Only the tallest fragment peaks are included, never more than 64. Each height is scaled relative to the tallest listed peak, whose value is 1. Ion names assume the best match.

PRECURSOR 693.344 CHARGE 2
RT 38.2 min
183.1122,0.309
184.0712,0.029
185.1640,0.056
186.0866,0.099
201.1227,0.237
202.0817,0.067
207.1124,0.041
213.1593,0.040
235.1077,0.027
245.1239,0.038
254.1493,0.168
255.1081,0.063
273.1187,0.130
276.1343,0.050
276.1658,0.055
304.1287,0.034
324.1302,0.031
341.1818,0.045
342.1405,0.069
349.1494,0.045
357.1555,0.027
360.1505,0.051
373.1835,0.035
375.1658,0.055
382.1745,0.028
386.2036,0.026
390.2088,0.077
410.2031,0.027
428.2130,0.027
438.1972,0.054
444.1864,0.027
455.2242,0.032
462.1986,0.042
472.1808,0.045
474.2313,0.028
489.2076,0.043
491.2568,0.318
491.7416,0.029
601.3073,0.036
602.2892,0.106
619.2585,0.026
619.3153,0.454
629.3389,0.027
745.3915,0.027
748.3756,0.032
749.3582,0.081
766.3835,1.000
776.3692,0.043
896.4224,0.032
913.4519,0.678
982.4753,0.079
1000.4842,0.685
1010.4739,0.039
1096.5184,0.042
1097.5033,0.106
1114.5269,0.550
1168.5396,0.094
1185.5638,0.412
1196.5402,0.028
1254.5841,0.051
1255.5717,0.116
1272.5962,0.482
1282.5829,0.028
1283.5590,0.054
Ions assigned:
* 276.1658 = y(2)
* 390.2088 = y(3)
* 491.2568 = y(4)
* 619.3153 = y(5)
* 766.3835 = y(6)
* 913.4519 = y(7)
* 1000.4842 = y(8)
* 1114.5269 = y(9)
* 1185.5638 = y(10)
* 1272.5962 = y(11)
* 201.1227 = b(2)
* 386.2036 = b(4)
* 373.1835 = y(3)-NH3
* 474.2313 = y(4)-NH3
* 601.3073 = y(5)-H2O
* 748.3756 = y(6)-H2O
* 896.4224 = y(7)-NH3
* 982.4753 = y(8)-H2O
* 491.7416 = y(8)-H2O²⁺
* 1096.5184 = y(9)-H2O
* 1097.5033 = y(9)-NH3
* 1168.5396 = y(10)-NH3
* 1254.5841 = y(11)-H2O
* 1255.5717 = y(11)-NH3
* 183.1122 = b(2)-H2O
* 254.1493 = b(3)-H2O
* 455.2242 = b(5)-H2O
* 602.2892 = b(6)-H2O
* 749.3582 = b(7)-H2O
* 184.0712 = internal NS-H2O
* 186.0866 = internal AN
* 202.0817 = internal NS
* 207.1124 = internal SF-CO
* 235.1077 = internal SF
* 255.1081 = internal SAN-H2O
* 273.1187 = internal SAN
* 276.1343 = internal FQ
* 349.1494 = internal NSF
* 360.1505 = internal SANS
* 382.1745 = internal SFF
Top hit: ISANSFFQTNTR (confidence 0.99)
Explained intensity: 88%
Bonds covered: 10 of 11
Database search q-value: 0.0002
Protein: Uncharacterized RNA methyltransferase CT0009 (CT0009, Q8KGF9)
Residues: 305-316
Taxon: Chlorobaculum tepidum
Precursor neutral mass: 1384.673 Da

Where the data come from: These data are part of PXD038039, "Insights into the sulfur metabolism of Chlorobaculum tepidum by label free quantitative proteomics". The sample under study is from Chlorobaculum tepidum TLS. The sample: material: extracellular sulfur globules; time: 40 hours post incubation. The proteins underwent trypsin digestion. The fragments were produced by HCD.